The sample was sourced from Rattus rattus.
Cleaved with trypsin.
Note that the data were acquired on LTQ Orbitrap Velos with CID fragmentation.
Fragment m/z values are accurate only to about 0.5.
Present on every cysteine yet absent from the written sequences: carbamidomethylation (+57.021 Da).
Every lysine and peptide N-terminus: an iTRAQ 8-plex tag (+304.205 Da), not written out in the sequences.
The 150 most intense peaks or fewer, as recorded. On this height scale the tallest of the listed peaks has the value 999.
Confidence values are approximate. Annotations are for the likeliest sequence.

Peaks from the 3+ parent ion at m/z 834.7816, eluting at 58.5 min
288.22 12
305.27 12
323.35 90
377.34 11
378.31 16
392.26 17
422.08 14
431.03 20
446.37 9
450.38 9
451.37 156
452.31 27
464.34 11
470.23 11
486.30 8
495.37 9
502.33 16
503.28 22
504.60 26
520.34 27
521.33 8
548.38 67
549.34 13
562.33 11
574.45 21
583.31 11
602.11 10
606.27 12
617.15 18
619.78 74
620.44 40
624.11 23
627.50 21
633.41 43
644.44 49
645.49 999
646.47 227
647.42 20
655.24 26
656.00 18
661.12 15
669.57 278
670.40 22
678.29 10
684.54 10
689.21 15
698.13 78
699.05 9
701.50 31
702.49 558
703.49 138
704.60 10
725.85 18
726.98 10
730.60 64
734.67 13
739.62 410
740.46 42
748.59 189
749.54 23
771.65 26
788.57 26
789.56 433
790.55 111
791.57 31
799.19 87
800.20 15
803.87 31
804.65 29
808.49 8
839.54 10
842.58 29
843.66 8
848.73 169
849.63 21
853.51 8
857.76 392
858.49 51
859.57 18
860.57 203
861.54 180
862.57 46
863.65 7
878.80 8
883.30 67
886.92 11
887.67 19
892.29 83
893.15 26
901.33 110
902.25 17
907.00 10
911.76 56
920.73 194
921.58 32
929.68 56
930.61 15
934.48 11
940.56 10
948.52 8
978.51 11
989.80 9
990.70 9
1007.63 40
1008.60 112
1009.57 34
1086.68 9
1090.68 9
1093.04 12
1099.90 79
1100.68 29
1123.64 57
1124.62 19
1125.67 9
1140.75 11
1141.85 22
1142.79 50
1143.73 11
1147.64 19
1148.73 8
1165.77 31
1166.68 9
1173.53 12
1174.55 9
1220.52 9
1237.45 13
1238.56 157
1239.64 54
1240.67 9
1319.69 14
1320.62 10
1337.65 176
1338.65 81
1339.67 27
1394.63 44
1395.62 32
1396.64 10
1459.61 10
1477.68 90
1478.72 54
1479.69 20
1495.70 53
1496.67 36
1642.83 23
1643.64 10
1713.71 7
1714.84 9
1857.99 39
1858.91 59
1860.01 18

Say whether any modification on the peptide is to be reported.
No, nothing to report.

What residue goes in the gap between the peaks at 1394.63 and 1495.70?
Observed 101.07, residue mass 101.05, matched to threonine (T).

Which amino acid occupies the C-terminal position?
Lysine, i.e. K.

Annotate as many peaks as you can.
645.49 (y3), 702.49 (y4), 789.56 (y5), 739.62 (b11-H2O++), 857.76 (b13++), 669.57 (b9++), 646.47 (y3 13C), 860.57 (y6), 920.73 (b15-H2O++), 748.59 (b11++ or b4), 1337.65 (b9), 848.73 (b13-H2O++), 1238.56 (b8), 451.37 (y1), 703.49 (y4 13C), 1008.60 (b6), 790.55 (y5 13C), 901.33 (b14++), 323.35 (y3++), 892.29 (b14-H2O++), 1338.65 (b9 13C), 698.13 (b10++), 548.38 (y2), 1123.64 (b7), 929.68 (b15++), 1239.64 (b8 13C), 1495.70 (b11), 1394.63 (b10), 633.41 (b3), 1007.63 (y7), 1857.99 (b15), 1496.67 (b11 13C), 1009.57 (b6 13C), 1395.62 (b10 13C), 1165.77 (y9), 842.58 (y6-H2O), 520.34 (b2), 452.31 (y1 13C), 1642.83 (b12), 503.28 (b2-NH3), 574.45 (y9-H2O++), 627.50 (y3-H2O), 1124.62 (b7 13C), 549.34 (y2 13C), 1643.64 (b12 13C), 1166.68 (y9 13C), 521.33 (b2 13C), 843.66 (y6-H2O 13C)

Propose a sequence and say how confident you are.
1) SQLDLFDDVGTFASGPPK (99%)

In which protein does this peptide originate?
ADP-ribosylation factor GTPase-activating protein 2 (Arfgap2, Q3MID3, Rattus norvegicus), residues 339 to 356 (other genes whose proteins hold it: 1).

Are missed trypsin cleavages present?
The peptide contains none.

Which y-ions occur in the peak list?
y1, y2, y3, y4, y5, y6, y7 and y9.